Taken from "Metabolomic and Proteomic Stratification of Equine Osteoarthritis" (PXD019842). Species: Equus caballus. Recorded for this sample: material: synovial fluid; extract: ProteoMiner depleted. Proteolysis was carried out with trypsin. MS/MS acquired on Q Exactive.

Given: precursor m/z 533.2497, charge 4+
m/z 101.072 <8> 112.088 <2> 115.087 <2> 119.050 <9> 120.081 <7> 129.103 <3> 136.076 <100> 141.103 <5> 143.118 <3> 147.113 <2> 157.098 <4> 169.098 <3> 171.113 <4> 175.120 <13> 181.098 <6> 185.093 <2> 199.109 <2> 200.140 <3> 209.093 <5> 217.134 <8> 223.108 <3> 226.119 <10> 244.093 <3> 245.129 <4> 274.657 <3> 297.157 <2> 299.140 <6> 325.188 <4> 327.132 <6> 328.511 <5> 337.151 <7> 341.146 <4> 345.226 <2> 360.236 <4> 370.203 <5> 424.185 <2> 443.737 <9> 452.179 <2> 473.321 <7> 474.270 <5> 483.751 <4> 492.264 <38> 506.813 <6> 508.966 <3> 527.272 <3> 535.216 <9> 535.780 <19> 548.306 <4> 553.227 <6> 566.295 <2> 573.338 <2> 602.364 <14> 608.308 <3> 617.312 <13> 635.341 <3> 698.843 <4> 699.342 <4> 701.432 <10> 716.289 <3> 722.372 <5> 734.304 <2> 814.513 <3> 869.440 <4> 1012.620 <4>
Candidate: EPQDTYYYSPFSSPHRR 90%
Elemental formula: C96H132N26O30 | Error: +4.4 ppm | Intensity explained: 70% | Bonds covered: 7 of 16 | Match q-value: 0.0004 | Species: Equus caballus | Observed mass: 2128.970 Da
What each peak is:
* 175.120 = y1+
* 370.203 = y6++
* 443.737 = y7++
* 492.264 = y8++
* 328.511 = y8+++
* 535.780 = y9++
* 617.312 = y10++
* 698.843 = y11++
* 734.304 = b6+
* 548.306 = y4-NH3+
* 274.657 = y4-NH3++
* 635.341 = y5-NH3+
* 722.372 = y6-NH3+
* 869.440 = y7-NH3+
* 483.751 = y8-NH3++
* 608.308 = y10-H2O++
* 209.093 = b2-H2O+
* 337.151 = b3-H2O+
* 452.179 = b4-H2O+
* 553.227 = b5-H2O+
* 716.289 = b6-H2O+
* 199.109 = a2+
* 157.098 = internal-SP-CO
* 185.093 = internal-SP
* 217.134 = internal-PF-CO
* 226.119 = internal-PQ
* 244.093 = internal-QD
* 245.129 = internal-PF
* 341.146 = internal-PQD
* 101.072 = Q immonium
* 112.088 = R-NH3 immonium
* 120.081 = F immonium
* 136.076 = Y immonium
* 699.342 = y11++ 13C